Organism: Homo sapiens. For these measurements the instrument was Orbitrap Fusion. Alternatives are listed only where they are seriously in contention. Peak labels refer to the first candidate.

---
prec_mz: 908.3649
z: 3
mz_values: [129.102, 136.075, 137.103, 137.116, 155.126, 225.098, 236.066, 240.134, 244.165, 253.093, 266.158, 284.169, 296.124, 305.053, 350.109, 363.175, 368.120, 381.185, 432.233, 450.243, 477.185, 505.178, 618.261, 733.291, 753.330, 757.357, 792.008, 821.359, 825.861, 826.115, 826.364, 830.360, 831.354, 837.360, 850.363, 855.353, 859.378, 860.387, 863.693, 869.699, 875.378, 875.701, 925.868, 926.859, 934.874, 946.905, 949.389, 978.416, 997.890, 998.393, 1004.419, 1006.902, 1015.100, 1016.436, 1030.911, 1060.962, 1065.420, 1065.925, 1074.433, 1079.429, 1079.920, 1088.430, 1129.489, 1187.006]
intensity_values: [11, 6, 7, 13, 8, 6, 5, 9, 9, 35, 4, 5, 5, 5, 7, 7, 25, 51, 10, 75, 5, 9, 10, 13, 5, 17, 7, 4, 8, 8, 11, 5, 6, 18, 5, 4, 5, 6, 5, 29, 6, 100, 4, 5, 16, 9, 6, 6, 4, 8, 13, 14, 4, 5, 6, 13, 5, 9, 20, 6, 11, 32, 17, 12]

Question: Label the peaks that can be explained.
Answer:
- precursor-H3PO4³⁺, 875.70
- y4-H3PO4, 450.24
- b2, 253.09
- b19²⁺, 1088.43
- b3, 368.12
- y20-H3PO4²⁺, 1129.49
- y7-H3PO4, 757.36
- b16²⁺, 934.87
- b18²⁺, 1006.90
- b6, 733.29
- y18-H3PO4²⁺, 1004.42
- y1-H2O, 137.12
- y19-H3PO4²⁺, 1060.96
- y21-H3PO4²⁺, 1187.01
- b19-NH3²⁺, 1079.92
- b5, 618.26
- y17-H3PO4²⁺, 946.91
- b4, 505.18
- y1, 155.13
- b18-NH3²⁺, 998.39
- b3-H2O, 350.11
- b19-H2O²⁺, 1079.43
- a2, 225.10
- Y immonium, 136.08
- a4, 477.19
- y2, 284.17
- y10-H3PO4, 1016.44
- b16-H2O²⁺, 925.87
- y15-H3PO4²⁺, 821.36
- y2-H2O, 266.16
- b18-H2O²⁺, 997.89

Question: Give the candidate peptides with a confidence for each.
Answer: {"DHDHLDNHR[+10.0083]ESENSGDSGYPS[+79.9663]EK[+8.0142]": 0.98}

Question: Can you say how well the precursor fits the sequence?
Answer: Compared with the calculated m/z (908.3622), the error amounts to +3.0 ppm.

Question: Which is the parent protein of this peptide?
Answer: Eukaryotic elongation factor 2 kinase (EEF2K, O00418), residues 425 to 447.

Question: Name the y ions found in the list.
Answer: y1 and y2.